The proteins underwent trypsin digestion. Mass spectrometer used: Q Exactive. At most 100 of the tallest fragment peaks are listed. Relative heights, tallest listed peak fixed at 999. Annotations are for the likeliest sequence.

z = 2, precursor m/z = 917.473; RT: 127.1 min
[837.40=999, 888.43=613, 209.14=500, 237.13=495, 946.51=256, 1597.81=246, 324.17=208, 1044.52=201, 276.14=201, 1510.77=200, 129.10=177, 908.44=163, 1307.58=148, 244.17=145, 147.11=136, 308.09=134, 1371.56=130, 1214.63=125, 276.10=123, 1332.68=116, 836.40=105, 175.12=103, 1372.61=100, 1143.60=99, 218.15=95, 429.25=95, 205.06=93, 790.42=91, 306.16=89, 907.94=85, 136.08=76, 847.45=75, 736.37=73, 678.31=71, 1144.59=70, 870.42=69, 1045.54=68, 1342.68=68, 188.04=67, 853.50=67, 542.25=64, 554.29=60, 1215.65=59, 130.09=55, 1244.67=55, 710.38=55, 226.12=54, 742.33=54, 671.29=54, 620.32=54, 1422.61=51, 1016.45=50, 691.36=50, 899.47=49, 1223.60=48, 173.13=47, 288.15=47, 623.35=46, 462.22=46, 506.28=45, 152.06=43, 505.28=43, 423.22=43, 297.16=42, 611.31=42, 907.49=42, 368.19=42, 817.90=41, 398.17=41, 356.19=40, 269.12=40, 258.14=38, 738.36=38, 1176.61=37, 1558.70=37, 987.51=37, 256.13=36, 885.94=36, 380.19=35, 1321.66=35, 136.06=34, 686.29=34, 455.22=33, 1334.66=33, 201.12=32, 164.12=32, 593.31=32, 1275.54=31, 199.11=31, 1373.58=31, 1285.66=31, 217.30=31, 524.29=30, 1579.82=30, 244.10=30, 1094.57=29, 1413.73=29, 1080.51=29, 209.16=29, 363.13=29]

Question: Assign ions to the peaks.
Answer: 147.11 (y1 +K), 218.15 (y2 +A), 462.22 (y4 +DE), 678.31 (y6 +SE), 888.43 (y8 +PL), 987.51 (y9 +V), 1044.52 (y10 +G), 1143.60 (y11 +V), 1214.63 (y12 +A), 1285.66 (y13 +A), 1342.68 (y14 +G), 1413.73 (y15 +A), 1510.77 (y16 +P), 1597.81 (y17 +S), 237.13 (b2 +HV), 324.17 (b3 +S), 620.32 (b7), 691.36 (b8 +A), 790.42 (b9 +V), 847.45 (b10 +G), 946.51 (b11 +V), 129.10 (y1-H2O), 130.09 (y1-NH3), 201.12 (y2-NH3), 870.42 (y8-H2O), 1579.82 (y17-H2O), 306.16 (b3-H2O), 209.14 (a2), 226.12 (internal PAG), 256.13 (internal SPA), 297.16 (internal PAGA), 368.19 (internal PAGAA), 542.25 (internal PLSED), 671.29 (internal PLSEDE)

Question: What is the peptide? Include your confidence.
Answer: HVSPAGAAVGVPLSEDEAK (0.99)